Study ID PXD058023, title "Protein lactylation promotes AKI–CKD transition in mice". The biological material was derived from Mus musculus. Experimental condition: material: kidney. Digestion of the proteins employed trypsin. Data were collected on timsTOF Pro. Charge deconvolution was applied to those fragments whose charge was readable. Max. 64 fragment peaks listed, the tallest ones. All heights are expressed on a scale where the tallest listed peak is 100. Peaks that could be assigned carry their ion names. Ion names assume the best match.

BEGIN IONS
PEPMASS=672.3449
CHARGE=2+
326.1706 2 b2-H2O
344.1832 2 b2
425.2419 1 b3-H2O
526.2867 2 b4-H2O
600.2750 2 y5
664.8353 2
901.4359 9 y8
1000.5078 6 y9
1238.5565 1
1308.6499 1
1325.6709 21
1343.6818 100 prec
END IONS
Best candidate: EK(hib)VTSLSDNHK (speculative)
Observed mass: 1342.675 Da